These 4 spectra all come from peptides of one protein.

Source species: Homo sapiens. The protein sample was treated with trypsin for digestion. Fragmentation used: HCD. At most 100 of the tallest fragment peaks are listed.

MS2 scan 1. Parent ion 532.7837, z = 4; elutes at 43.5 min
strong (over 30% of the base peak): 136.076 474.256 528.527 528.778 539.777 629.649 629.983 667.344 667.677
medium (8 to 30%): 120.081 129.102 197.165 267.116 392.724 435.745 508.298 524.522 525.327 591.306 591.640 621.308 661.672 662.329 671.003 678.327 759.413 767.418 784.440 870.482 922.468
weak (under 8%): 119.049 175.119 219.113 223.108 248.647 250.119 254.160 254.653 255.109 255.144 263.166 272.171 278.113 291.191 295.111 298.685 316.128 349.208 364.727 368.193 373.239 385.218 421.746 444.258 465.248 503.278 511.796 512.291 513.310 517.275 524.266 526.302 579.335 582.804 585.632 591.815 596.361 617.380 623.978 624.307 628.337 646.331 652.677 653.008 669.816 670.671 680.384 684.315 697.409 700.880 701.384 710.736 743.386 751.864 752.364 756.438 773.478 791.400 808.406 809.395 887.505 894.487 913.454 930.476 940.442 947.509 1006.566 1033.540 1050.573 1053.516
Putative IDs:
1. KIDRLFNYMYSTAPRPR (very strong, 99%)
Fragment ions:
667.677 → y(16)^3 iso1
667.344 → y(16)^3
474.256 → y(8)^2
629.983 → y(15)^3 iso1
136.076 → imm(Y)
528.778 → precursor-17^4 iso1
629.649 → y(15)^3
539.777 → y(9)^2
528.527 → precursor-17^4
621.308 → y(10)^2
508.298 → y(4)-17
392.724 → y(7)^2
591.306 → b(9)^2
525.327 → y(4)
120.081 → imm(F)
870.482 → b(7)-17
435.745 → b(7)-17^2
767.418 → y(7)-17
678.327 → y(11)^2
267.116 → int YM-28
784.440 → y(7)
272.171 → y(2)
680.384 → y(6)-17
930.476 → y(8)-17
808.406 → y(13)^2
579.335 → y(5)-17
175.119 → y(1)
887.505 → b(7)
752.364 → y(12)^2 iso1
517.275 → b(8)-17^2
596.361 → y(5)
947.509 → y(8)
697.409 → y(6)
751.864 → y(12)^2
254.653 → y(4)-17^2
1033.540 → b(8)-17
263.166 → y(4)^2
349.208 → y(6)^2
298.685 → y(5)^2
385.218 → int IDR
295.111 → int YM
250.119 → int NY-28
254.160 → y(2)-18
248.647 → b(4)-17^2
669.816 → y(11)-17^2
278.113 → int NY
444.258 → b(7)^2
255.144 → y(2)-17
465.248 → y(8)-18^2
756.438 → b(6)-17
1050.573 → b(8)
513.310 → b(4)

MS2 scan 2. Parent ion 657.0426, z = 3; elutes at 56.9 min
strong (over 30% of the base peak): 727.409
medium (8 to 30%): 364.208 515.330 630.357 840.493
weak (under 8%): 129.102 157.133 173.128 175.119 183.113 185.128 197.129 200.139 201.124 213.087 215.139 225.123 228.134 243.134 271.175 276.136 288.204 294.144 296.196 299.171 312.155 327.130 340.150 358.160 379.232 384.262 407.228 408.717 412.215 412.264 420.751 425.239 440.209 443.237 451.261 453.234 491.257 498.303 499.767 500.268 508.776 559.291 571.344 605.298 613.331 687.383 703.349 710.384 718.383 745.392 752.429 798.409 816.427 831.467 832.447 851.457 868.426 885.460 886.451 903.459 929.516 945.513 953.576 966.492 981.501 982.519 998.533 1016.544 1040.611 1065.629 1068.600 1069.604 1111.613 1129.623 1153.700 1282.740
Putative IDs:
1. LANIM[Oxidation]KEISLLPDNLLR (very strong, 99%)
Fragment ions:
727.409 → y(6)
515.330 → y(4)
364.208 → y(6)^2
840.493 → y(7)
630.357 → y(5)
1016.544 → b(9)
175.119 → y(1)
998.533 → b(9)-18
215.139 → int EI-28
1129.623 → b(10)
1040.611 → y(9)
816.427 → b(7)
157.133 → a(2)
185.128 → b(2)
299.171 → b(3)
953.576 → y(8)
710.384 → y(6)-17
327.130 → int PDN
929.516 → b(8)
559.291 → b(5)
201.124 → int IS
508.776 → b(9)^2
243.134 → int EI
173.128 → int IS-28
384.262 → y(3)-17
500.268 → b(9)-18^2 iso1
213.087 → int PD
1111.613 → b(10)-18
499.767 → b(9)-18^2
288.204 → y(2)
498.303 → y(4)-17
225.123 → int EI-18
200.139 → int NI-28
420.751 → y(7)^2
408.717 → b(7)^2
276.136 → int M[Oxidation]K
1065.629 → b(10)-64
271.175 → a(3)
1282.740 → y(11)
752.429 → b(7)-64
687.383 → b(6)
228.134 → int NI
1153.700 → y(10)
183.113 → int IS-18
613.331 → y(5)-17

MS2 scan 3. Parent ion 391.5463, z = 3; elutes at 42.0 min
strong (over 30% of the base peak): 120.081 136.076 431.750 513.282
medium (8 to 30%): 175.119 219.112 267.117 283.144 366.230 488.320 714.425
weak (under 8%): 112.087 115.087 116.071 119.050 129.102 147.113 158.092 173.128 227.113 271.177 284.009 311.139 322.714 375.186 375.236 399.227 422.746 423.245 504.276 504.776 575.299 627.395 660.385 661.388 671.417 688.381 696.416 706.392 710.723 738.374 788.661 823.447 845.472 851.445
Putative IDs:
1. FYMSRISIR (very strong, 99%)
Fragment ions:
120.081 → imm(F)
431.750 → y(7)^2
513.282 → y(8)^2
136.076 → imm(Y)
283.144 → a(2)
714.425 → y(6)-17
175.119 → y(1)
366.230 → y(6)^2
488.320 → y(4)
845.472 → y(7)-17
375.236 → y(3)
504.776 → y(8)-18^2 iso1
422.746 → y(7)-18^2
158.092 → y(1)-17
504.276 → y(8)-18^2
112.087 → imm(R-17)
627.395 → y(5)-17
322.714 → y(5)^2
311.139 → b(2)
271.177 → y(2)-17

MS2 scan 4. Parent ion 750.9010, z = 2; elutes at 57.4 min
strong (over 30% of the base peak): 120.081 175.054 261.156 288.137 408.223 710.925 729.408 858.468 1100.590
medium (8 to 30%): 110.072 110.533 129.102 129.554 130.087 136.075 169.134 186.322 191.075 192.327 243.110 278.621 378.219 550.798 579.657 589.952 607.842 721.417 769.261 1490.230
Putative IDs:
1. [Carbamyl]-MLLNQHSLLFGGK (very strong, 99%)
Fragment ions:
175.054 → b(1)
288.137 → b(2)
261.156 → y(3)
120.081 → imm(F)
1100.590 → y(10)
408.223 → y(4)
858.468 → y(8)
721.417 → y(7)
129.102 → y(1)-18
550.798 → y(10)^2
243.110 → int NQ
130.087 → y(1)-17
110.072 → imm(H)

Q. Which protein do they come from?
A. [Pyruvate dehydrogenase (acetyl-transferring)] kinase isozyme 1, mitochondrial (PDK1, Q15118).

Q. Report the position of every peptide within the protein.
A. LANIMKEISLLPDNLLR (87-103), FYMSRISIR (184-192), MLLNQHSLLFGGK (193-205), KIDRLFNYMYSTAPRPR (327-343).

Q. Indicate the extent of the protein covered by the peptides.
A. They cover 56 of 436 residues (13%).